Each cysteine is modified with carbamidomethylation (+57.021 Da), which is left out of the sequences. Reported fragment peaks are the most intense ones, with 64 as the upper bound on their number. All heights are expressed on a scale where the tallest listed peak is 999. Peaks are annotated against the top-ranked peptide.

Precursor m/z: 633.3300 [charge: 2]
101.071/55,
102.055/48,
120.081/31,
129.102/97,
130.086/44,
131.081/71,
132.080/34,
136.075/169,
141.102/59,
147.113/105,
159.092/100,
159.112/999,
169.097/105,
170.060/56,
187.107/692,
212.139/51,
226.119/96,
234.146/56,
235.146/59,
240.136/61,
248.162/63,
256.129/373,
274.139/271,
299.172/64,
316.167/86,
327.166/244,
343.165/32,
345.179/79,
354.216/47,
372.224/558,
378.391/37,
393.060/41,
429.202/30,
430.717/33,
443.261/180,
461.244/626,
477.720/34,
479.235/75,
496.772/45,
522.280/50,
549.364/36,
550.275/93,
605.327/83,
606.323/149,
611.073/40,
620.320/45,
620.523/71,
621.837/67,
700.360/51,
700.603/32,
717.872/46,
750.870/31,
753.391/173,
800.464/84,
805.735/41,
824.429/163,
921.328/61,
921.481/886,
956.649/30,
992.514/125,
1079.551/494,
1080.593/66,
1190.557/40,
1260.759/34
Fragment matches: 147.113 -> y1 | 372.224 -> y3 | 443.261 -> y4 | 606.323 -> y5 | 753.391 -> y6 | 824.429 -> y7 | 921.481 -> y8 | 461.244 -> y8(2+) | 992.514 -> y9 | 1079.551 -> y10 | 187.107 -> b2 | 274.139 -> b3 | 345.179 -> b4 | 129.102 -> y1-H2O | 130.086 -> y1-NH3 | 169.097 -> b2-H2O | 256.129 -> b3-H2O | 327.166 -> b4-H2O | 159.112 -> a2 | 226.119 -> internal PQ | 240.136 -> internal APA | 316.167 -> internal PAF | 101.071 -> immonium Q | 120.081 -> immonium F | 136.075 -> immonium Y
Suggested sequence: SVSAPAFYAPQK
Estimated confidence: 99%
Modified residues: none
Precursor error: +0.2 ppm
Explained intensity: 77%
Protein's organism: Homo sapiens

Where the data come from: Sample: Homo sapiens. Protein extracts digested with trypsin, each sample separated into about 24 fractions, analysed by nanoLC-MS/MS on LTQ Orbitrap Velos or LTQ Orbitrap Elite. Fragmentation type: HCD.